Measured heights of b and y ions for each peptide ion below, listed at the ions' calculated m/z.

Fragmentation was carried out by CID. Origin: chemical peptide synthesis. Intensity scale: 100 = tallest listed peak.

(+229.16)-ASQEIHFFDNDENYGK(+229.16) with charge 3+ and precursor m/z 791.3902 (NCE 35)
- 301.207:1 <b1>
- 376.276:10 <y1>
- 388.239:2 <b2>
- 433.297:48 <y2>
- 448.245:93 <b6++>
- 516.298:7 <b3>
- 521.780:62 <b7++>
- 592.275:2 <y8++>
- 595.314:30 <b8++>
- 596.361:42 <y3>
- 645.341:76 <b4>
- 652.827:80 <b9++>
- 665.809:2 <y9++>
- 709.849:17 <b10++>
- 710.403:67 <y4>
- 739.344:14 <y10++>
- 758.425:96 <b5>
- 767.362:100 <b11++>
- 807.873:17 <y11++>
- 831.883:49 <b12++>
- 839.446:38 <y5>
- 864.415:41 <y12++>
- 888.905:54 <b13++>
- 895.484:31 <b6>
- 954.473:24 <y6>
- 970.437:57 <b14++>
- 992.966:1 <y14++>
- 998.947:7 <b15++>
- 1036.482:4 <y15++>
- 1042.552:12 <b7>
- 1068.516:37 <y7>
- 1183.543:31 <y8>
- 1189.620:3 <b8>
- 1304.647:3 <b9>
- 1330.611:27 <y9>
- 1477.680:12 <y10>
- 1614.739:1 <y11>

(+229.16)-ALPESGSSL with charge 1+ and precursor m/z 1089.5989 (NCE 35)
- 301.207:2 <b1>
- 414.291:100 <b2>
- 450.219:5 <y5>
- 511.344:4 <b3>
- 579.262:1 <y6>
- 640.387:72 <b4>
- 676.315:93 <y7>
- 727.419:34 <b5>
- 784.440:29 <b6>
- 789.399:46 <y8>
- 871.472:58 <b7>
- 958.504:51 <b8>

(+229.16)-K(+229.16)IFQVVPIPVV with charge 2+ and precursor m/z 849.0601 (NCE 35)
- 314.207:13 <y3>
- 524.344:13 <y5>
- 537.857:11 <b5++>
- 587.428:42 <b1>
- 623.413:2 <y6>
- 635.918:16 <b7++>
- 692.460:100 <b8++>
- 700.512:1 <b2>
- 740.986:2 <b9++>
- 790.521:26 <b10++>
- 975.639:1 <b4>
- 1074.708:7 <b5>
- 1173.776:55 <b6>
- 1383.913:24 <b8>

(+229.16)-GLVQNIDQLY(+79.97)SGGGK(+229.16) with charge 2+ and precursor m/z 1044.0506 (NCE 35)
- 376.276:51 <y1>
- 400.276:14 <b2>
- 433.297:6 <y2>
- 490.319:29 <y3>
- 495.747:1 <y7++>
- 499.344:16 <b3>
- 547.340:9 <y4>
- 617.289:4 <y9++>
- 627.403:15 <b4>
- 634.372:16 <y5>
- 673.831:9 <y10++>
- 730.853:4 <y11++>
- 741.446:23 <b5>
- 844.416:2 <y13++>
- 854.530:25 <b6>
- 877.402:16 <y6>
- 969.557:100 <b7>
- 990.486:62 <y7>
- 1097.615:17 <b8>
- 1118.544:3 <y8>
- 1210.699:16 <b9>
- 1233.571:25 <y9>
- 1346.656:10 <y10>
- 1453.729:8 <b10>
- 1460.698:17 <y11>
- 1540.761:1 <b11>
- 1588.757:2 <y12>
- 1597.782:3 <b12>
- 1654.804:2 <b13>
- 1687.825:5 <y13>
- 1711.825:6 <b14>
- 1800.909:1 <y14>

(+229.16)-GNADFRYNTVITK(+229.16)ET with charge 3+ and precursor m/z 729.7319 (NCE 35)
- 401.235:1 <b2>
- 587.299:44 <b4>
- 606.366:1 <y3>
- 684.349:2 <b10++>
- 707.414:6 <y4>
- 740.891:3 <b11++>
- 800.948:100 <y11++>
- 820.498:3 <y5>
- 893.980:1 <y13++>

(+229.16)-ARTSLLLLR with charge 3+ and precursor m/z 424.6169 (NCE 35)
- 175.119:33 <y1>
- 201.147:1 <y3++>
- 229.158:12 <b2++>
- 257.689:3 <y4++>
- 279.682:4 <b3++>
- 288.203:11 <y2>
- 301.207:5 <b1>
- 314.231:4 <y5++>
- 323.198:7 <b4++>
- 357.747:2 <y6++>
- 379.740:10 <b5++>
- 401.287:32 <y3>
- 408.271:5 <y7++>
- 436.282:33 <b6++>
- 457.308:1 <b2>
- 486.322:1 <y8++>
- 492.824:100 <b7++>
- 514.371:40 <y4>
- 549.366:44 <b8++>
- 558.356:54 <b3>
- 627.455:12 <y5>
- 714.487:7 <y6>
- 758.472:2 <b5>
- 815.535:5 <y7>
- 871.556:5 <b6>
- 984.640:6 <b7>

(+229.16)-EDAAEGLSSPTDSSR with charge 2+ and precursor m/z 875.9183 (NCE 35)
- 349.183:62 <y3>
- 359.213:18 <b1>
- 464.210:4 <y4>
- 474.240:100 <b2>
- 475.233:12 <y9++>
- 545.277:28 <b3>
- 565.258:2 <y5>
- 603.784:1 <y12++>
- 616.314:33 <b4>
- 662.310:27 <y6>
- 696.815:1 <y14++>
- 745.357:72 <b5>
- 749.342:20 <y7>
- 802.378:28 <b6>
- 836.374:34 <y8>
- 915.462:36 <b7>
- 949.458:10 <y9>
- 1002.494:22 <b8>
- 1006.480:75 <y10>
- 1089.526:22 <b9>
- 1135.523:23 <y11>
- 1186.579:1 <b10>
- 1206.560:22 <y12>
- 1277.597:90 <y13>
- 1287.627:5 <b11>
- 1392.624:21 <y14>
- 1402.654:70 <b12>
- 1489.686:2 <b13>
- 1576.718:7 <b14>

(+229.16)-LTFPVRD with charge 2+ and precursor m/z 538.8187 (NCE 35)
- 290.146:2 <y2>
- 343.254:15 <b1>
- 444.302:13 <b2>
- 472.300:100 <b6++>
- 486.267:11 <y4>
- 591.370:50 <b3>
- 633.336:10 <y5>
- 688.423:3 <b4>
- 734.383:34 <y6>
- 787.492:33 <b5>

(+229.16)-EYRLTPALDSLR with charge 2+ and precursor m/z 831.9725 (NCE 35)
- 359.213:5 <b1>
- 375.235:48 <y3>
- 490.262:3 <y4>
- 522.276:1 <b2>
- 587.345:4 <b8++>
- 603.346:2 <y5>
- 644.859:14 <b9++>
- 652.870:100 <y11++>
- 674.383:1 <y6>
- 678.377:6 <b3>
- 688.375:5 <b10++>
- 744.917:21 <b11++>
- 771.436:10 <y7>
- 791.461:6 <b4>
- 872.484:4 <y8>
- 892.509:3 <b5>
- 985.568:9 <y9>
- 1060.599:1 <b7>
- 1173.683:3 <b8>
- 1288.710:83 <b9>
- 1304.732:6 <y11>
- 1375.742:2 <b10>
- 1488.826:12 <b11>

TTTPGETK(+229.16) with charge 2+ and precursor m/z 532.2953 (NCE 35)
- 304.150:2 <b3>
- 376.276:5 <y1>
- 380.724:100 <y5++>
- 401.203:5 <b4>
- 431.248:41 <y6++>
- 458.225:1 <b5>
- 477.323:14 <y2>
- 481.771:2 <y7++>
- 587.267:11 <b6>
- 606.366:4 <y3>
- 663.387:7 <y4>
- 688.315:2 <b7>
- 760.440:37 <y5>
- 861.488:4 <y6>